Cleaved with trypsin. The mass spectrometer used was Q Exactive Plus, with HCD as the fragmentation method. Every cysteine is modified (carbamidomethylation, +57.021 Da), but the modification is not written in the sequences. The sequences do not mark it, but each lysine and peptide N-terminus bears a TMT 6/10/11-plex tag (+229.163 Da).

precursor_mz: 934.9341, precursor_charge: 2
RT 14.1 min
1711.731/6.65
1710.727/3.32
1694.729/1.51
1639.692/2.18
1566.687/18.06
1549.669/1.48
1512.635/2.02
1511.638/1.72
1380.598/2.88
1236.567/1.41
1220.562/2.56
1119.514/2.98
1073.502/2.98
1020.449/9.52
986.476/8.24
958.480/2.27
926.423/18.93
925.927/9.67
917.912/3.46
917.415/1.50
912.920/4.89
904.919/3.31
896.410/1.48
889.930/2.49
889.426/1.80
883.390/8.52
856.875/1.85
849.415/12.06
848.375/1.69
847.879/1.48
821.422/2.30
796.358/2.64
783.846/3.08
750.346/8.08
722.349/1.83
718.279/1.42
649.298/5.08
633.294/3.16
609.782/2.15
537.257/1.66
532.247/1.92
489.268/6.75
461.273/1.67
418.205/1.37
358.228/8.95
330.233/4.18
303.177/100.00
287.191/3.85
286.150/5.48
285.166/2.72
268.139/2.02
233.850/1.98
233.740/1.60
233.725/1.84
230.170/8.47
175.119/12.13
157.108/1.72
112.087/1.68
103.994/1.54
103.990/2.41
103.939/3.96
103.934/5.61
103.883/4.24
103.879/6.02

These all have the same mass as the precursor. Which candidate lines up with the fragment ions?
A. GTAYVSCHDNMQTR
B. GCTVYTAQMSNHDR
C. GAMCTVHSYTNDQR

C (GAMCTVHSYTNDQR). How many b and y ions does each candidate match? 6 for A, 4 for B and 26 for C.

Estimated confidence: 99%
Fragment annotation: 303.177 = y2+, 926.423 = parent-NH3++, 1566.687 = b12+, 175.119 = y1+, 849.415 = b6+, 925.927 = parent-H2O++, 1020.449 = y8+, 358.228 = b2+, 883.390 = y7+, 230.170 = tag ion, 986.476 = b7+, 750.346 = b5+, 489.268 = b3+, 286.150 = y2-NH3+, 649.298 = b4+, 330.233 = a2+, 287.191 = b1+, 633.294 = y5+, 783.846 = b12++, 1073.502 = b8+, 1119.514 = y9+, 1380.598 = y11+, 285.166 = y2-H2O+, 796.358 = y6+, 1220.562 = y10+, 821.422 = a6+, 958.480 = a7+, 609.782 = b9-H2O++, 1512.635 = y12+ 13C, 532.247 = y4+, 722.349 = a5+, 157.108 = y1-H2O+, 1511.638 = y12+, 848.375 = b13++ 13C, 112.087 = immonium R-NH3, 461.273 = a3+, 537.257 = b8++, 1694.729 = b13+, 847.879 = b13++, 1549.669 = b12-NH3+, 1236.567 = b9+, 418.205 = y3+